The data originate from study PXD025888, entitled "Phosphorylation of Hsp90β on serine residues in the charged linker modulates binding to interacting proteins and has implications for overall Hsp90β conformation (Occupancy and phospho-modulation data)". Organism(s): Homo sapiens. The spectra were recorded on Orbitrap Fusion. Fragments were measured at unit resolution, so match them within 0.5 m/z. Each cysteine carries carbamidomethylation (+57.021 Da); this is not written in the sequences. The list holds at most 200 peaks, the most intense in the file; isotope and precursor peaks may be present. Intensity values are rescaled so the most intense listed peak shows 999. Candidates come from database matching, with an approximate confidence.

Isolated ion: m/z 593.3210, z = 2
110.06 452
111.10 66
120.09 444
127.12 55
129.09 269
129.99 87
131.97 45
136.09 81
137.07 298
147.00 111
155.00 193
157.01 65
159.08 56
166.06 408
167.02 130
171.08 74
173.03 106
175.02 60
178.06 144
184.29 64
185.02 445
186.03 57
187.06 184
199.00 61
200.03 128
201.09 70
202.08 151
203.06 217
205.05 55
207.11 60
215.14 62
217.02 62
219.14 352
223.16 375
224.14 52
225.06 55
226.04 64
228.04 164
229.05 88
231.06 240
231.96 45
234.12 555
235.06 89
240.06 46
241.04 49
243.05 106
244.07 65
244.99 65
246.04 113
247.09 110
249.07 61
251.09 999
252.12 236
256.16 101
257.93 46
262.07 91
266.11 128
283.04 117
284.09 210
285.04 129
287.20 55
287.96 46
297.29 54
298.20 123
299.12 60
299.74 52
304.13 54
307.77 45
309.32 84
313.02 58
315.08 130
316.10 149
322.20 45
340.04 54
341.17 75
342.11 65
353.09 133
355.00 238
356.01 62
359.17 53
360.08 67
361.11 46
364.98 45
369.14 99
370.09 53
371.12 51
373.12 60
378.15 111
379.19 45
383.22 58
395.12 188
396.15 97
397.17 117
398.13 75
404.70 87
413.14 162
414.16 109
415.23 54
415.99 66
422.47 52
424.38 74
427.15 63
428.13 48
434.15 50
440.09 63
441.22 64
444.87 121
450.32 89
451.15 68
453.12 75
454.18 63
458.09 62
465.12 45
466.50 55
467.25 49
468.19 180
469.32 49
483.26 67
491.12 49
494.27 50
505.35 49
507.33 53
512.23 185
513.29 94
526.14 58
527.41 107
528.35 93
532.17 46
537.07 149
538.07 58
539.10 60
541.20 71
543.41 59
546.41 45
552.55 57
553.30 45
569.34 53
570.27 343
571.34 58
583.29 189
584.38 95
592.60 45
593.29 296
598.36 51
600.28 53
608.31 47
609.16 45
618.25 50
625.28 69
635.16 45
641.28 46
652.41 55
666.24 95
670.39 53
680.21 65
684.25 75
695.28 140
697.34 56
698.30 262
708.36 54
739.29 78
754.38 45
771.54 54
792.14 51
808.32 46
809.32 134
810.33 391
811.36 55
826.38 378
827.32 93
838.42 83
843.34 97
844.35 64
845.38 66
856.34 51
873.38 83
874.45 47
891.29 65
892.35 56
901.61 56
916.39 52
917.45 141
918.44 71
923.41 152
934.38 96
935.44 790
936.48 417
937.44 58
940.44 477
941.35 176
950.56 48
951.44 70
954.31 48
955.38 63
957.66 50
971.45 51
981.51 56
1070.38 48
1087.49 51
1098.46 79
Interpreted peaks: 155.00 y1; 353.09 y3; 468.19 y4; 652.41 y6; 838.42 y8; 935.44 y9; 251.09 b2; 934.38 b9; 137.07 y1-H2O; 234.12 y2-H2O; 916.39 b9-H2O; 223.16 a2; 110.06 imm(H); 469.32 y4 13C; 936.48 y9 13C
Candidates, best first:
1. LHPGELADTPK[+8.0142], probability 0.99
Modified residues: a heavy SILAC label on K11
Monoisotopic mass: 1184.6281 Da
Mass error: -0.5 ppm
From protein: Metal-response element-binding transcription factor 2 (MTF2, Q9Y483)
Position in protein: 303-313
Species: Homo sapiens
Precursor neutral mass: 1184.627 Da